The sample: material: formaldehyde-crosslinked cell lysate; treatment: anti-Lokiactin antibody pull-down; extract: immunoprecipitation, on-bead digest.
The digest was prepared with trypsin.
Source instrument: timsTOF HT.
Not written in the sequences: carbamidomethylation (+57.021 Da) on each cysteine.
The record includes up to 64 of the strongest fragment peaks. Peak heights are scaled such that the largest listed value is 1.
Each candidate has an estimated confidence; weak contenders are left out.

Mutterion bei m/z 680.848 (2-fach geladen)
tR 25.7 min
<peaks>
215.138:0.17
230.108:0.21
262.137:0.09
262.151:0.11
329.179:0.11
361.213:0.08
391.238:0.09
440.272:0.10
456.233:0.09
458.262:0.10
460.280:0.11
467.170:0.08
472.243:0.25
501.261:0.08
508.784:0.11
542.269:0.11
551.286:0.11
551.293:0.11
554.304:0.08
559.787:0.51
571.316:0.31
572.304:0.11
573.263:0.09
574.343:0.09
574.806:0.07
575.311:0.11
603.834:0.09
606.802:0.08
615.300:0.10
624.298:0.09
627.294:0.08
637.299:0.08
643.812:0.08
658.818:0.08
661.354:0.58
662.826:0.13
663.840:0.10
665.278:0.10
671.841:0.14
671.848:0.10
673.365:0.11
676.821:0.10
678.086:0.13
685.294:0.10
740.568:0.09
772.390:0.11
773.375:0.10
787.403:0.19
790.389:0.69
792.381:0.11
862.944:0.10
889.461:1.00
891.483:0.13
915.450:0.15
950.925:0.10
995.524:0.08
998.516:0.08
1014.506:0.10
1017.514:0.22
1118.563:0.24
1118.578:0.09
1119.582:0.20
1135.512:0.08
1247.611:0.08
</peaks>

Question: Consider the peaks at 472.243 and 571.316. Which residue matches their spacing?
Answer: Peak-to-peak difference 99.073; matches valine (V), residue mass 99.068.

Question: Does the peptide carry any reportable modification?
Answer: Modifications to report: none.

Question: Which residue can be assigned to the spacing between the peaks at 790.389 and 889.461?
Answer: The two peaks differ by 99.072; this matches valine (V), residue mass 99.068.

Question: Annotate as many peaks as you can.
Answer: y8 = 889.461 | y7 = 790.389 | y6 = 661.354 | y10^2 = 559.787 | b5 = 571.316 | b4 = 472.243 | y10 = 1118.563 | y9 = 1017.514 | a2 = 215.138 | b8 = 915.450 | y3-H2O = 329.179 | y7-H2O = 772.390 | y10-NH3^2 = 551.286 | b9 = 1014.506 | p-H2O^2 = 671.848 | y7-NH3 = 773.375 | y11-H2O^2 = 615.300 | y11^2 = 624.298 | y11 = 1247.611

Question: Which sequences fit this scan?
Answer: IETQVESQVEAK (prob. 99%)

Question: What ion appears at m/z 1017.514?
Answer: Ion y9 is the peak at m/z 1017.514: the last 9 residues (QVESQVEAK), charge 1+.

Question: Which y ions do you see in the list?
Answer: y6, y7, y8, y9, y10 and y11.

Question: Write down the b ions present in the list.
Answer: b4, b5, b8 and b9.